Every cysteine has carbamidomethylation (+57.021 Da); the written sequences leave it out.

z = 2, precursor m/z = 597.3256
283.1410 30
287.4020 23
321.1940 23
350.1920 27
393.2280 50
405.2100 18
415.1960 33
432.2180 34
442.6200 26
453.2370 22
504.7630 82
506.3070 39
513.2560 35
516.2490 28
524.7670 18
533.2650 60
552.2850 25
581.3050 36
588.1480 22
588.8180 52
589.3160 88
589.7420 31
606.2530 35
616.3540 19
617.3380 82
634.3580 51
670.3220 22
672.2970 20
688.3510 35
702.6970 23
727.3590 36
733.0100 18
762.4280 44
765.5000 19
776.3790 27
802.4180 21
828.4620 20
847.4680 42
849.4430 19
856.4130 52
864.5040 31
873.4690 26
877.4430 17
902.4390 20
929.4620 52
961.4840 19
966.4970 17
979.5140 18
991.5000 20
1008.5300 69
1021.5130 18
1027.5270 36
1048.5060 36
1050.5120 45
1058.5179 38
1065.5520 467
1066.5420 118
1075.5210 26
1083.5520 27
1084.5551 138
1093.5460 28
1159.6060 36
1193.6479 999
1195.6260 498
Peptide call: KGYT[-18.0106]QQLAFR
Confidence: 90%
Mods: dehydration on T4; Elemental formula: C55H84N16O14; Precursor error: +1.1 ppm; Cleavages seen: 6 of 9; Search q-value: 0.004; Neutral mass: 1192.637 Da; Order not shown by the fragments: Y3-T4, A8-R10
Assignments:
m/z 321.1940: a3
m/z 393.2280: y3
m/z 415.1960: b4-NH3
m/z 432.2180: b4
m/z 504.7630: y8²⁺
m/z 506.3070: y4
m/z 524.7670: y9-NH3²⁺
m/z 588.8180: precursor-NH3²⁺
m/z 617.3380: y5-NH3
m/z 634.3580: y5
m/z 670.3220: b6-H2O
m/z 688.3510: b6
m/z 762.4280: y6
m/z 991.5000: y8-NH3
m/z 1008.5300: y8
m/z 1048.5060: y9-NH3
m/z 1065.5520: y9
m/z 1193.6479: precursor

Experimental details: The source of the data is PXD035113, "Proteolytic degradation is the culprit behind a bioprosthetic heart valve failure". Species sampled: Homo sapiens. Peptides were produced with trypsin as the protease. The spectra were recorded on maXis.